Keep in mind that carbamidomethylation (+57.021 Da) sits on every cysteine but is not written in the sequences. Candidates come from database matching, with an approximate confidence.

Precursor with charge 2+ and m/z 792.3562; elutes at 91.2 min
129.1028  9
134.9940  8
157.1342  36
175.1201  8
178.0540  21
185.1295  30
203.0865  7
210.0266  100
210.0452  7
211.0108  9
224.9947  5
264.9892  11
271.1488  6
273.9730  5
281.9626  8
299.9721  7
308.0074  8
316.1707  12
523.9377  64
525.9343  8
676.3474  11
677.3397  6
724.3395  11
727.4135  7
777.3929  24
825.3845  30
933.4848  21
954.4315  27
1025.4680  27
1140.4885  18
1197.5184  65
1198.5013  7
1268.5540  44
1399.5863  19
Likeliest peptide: AIMAGDAETGMMVMR 99%
Modified residues: none
Molecular formula: C63H110N18O21S4
Monoisotopic mass: 1582.6976 Da
Error: +0.2 ppm
Explained intensity: 49%
Residues whose order the peaks leave open: A1-I2, G10-M14
Labelled peaks:
* 175.1201 = y1 +R
* 724.3395 = y6
* 825.3845 = y7 +T
* 954.4315 = y8 +E
* 1025.4680 = y9 +A
* 1140.4885 = y10 +D
* 1197.5184 = y11 +G
* 1268.5540 = y12 +A
* 1399.5863 = y13 +M
* 185.1295 = b2 +AI
* 316.1707 = b3 +M
* 157.1342 = a2
* 203.0865 = internal MA

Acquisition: Proteins were cut into peptides with trypsin. What were the spectra measured on? Q Exactive.